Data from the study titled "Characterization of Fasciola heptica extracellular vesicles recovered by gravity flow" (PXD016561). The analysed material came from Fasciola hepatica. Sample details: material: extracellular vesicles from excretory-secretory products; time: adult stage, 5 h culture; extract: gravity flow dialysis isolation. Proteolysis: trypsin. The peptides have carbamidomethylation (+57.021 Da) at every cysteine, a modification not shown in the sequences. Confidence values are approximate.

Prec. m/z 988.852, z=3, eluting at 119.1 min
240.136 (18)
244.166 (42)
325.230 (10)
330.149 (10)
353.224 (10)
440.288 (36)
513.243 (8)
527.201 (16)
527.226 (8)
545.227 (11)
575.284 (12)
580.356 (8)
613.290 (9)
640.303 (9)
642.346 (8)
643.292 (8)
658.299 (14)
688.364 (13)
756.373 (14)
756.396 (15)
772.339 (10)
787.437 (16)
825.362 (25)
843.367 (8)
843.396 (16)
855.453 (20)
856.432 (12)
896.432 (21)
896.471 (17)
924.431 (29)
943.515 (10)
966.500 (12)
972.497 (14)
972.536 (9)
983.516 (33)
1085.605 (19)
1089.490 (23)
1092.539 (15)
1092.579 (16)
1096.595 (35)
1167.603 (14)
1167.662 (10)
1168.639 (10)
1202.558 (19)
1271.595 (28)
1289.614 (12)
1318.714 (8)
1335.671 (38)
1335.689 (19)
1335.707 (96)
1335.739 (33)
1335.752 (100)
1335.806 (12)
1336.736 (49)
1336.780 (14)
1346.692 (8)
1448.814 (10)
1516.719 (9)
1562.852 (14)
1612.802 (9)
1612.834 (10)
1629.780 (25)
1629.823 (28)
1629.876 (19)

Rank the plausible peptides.
EATNELNAVM(ox)LSLNLPAAIQVNSDPVPK (firm, 99%)

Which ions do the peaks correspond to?
y2: 244.166
y4: 440.288
y6: 642.346
y7: 756.396
y8: 855.453
y9: 983.516
y10: 1096.595
y13: 1335.739
y14: 1448.814
y15: 1562.852
b5: 545.227
b6: 658.299
b7: 772.339
b8: 843.396
b10: 1089.490
b11: 1202.558
b12: 1289.614
b14: 1516.719
b15: 1629.823
y9-NH3: 966.500
y13-NH3: 1318.714
b5-H2O: 527.201
b6-H2O: 640.303
b8-H2O: 825.362
b9-H2O: 924.431
b12-H2O: 1271.595
b15-NH3: 1612.802
internal-PAA: 240.136
y13 13C: 1336.736

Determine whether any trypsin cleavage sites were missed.
Missed sites: 0.

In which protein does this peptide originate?
Programmed cell death 6-interacting protein (D915_006038, A0A4E0RX62), residues 320 to 347.

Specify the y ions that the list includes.
y2, y4, y6, y7, y8, y9, y10, y13, y14 and y15.